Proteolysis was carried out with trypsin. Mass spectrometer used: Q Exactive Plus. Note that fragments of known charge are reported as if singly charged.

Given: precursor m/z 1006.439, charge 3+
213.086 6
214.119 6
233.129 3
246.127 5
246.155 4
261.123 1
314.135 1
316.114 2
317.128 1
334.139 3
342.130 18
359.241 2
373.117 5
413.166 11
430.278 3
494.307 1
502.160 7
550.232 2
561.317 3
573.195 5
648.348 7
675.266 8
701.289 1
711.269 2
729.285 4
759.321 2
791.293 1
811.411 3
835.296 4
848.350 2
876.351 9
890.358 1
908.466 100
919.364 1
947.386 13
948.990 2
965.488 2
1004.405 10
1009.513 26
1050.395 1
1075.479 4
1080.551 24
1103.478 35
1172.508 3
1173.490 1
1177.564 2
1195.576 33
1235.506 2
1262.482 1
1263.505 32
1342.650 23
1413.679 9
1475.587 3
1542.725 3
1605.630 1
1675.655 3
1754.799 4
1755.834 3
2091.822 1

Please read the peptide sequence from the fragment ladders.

Given a precursor m/z of 1006.439 and a charge of 3+, the neutral mass equals 3016.295 Da.

Beginning at water plus a proton (19.018), read the y ions from the C-terminus:
y2 246.155: +227.137 = a gap that fits A + R, or L/I + N, or Q + V (order open)
y3 359.241: +113.086 = L/I
y4 430.278: +71.037 = A
y5 561.317: +131.039 = M
y6 648.348: +87.031 = S
y7 811.411: +163.063 = Y
y8 908.466: +97.055 = P
y9 1009.513: +101.047 = T
y10 1080.551: +71.038 = A
y11 1195.576: +115.025 = D
y12 1342.650: +147.074 = F
y13 1413.679: +71.029 = A
y14 1542.725: +129.046 = E
y16 1754.799: +212.074 = a gap that fits D + P (order open)
The gap from the last y ion to the whole peptide (MH+) is 1262.50, which corresponds to a gap of unknown composition

The b ions, taken from the N-terminus, build up from a proton (1.007):
b2 214.119: +213.112 = a gap that fits G + R, or N + V (order open)
b 729.285: +515.166 = a gap of unknown composition
b 876.351: +147.066 = F
b 947.386: +71.035 = A
b 1004.405: +57.019 = G
b 1103.478: +99.073 = V
b 1263.505: +160.027 = C(+57.02)
b 1475.587: +212.082 = a gap that fits D + P (order open)
b 1675.655: +200.068 = a gap that fits A + E (order open)

The steps fix <gap 213.112><gap 515.166>FAGVC(+57.02)<gap 212.082>EAFDATPYSMAL<gap 227.137>, where a mass stands for residues that they leave open. L is written for L/I.

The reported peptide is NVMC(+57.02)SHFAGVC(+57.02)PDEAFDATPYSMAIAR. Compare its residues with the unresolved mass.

- NV: calculated 213.111, observed 213.112
- MC(+57.02)SH: calculated 515.162, observed 515.166
- PD: calculated 212.080, observed 212.082
- AR: calculated 227.138, observed 227.137
Its calculated mass is 3016.298 Da, and the precursor gives 3016.295.

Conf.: very strong, 99%
Peaks accounted for: 213.09 is int PD; 214.12 is b2; 233.13 is int PY-CO; 246.16 is y2; 261.12 is int PY; 316.11 is int DEA; 317.13 is int GVC(+57.02); 334.14 is int AFD; 342.13 is int PDE; 359.24 is y3; 373.12 is int C(+57.02)PD; 413.17 is int PDEA; 430.28 is y4; 502.16 is int C(+57.02)PDE; 550.23 is int PYSMA; 561.32 is y5; 648.35 is y6; 675.27 is int PDEAFD; 701.29 is a6; 711.27 is b6-H2O; 729.29 is b6; 811.41 is y7; 848.35 is a7; 876.35 is b7; 908.47 is y8; 947.39 is b8; 1004.41 is b9; 1009.51 is y9; 1075.48 is a10; 1080.55 is y10; 1103.48 is b10; 1177.56 is y11-H2O; 1195.58 is y11; 1235.51 is a11; 1263.51 is b11; 1342.65 is y12; 1413.68 is y13; 1475.59 is b13; 1542.73 is y14; 1675.66 is b15; 1754.80 is y16; 2091.82 is b19-H2O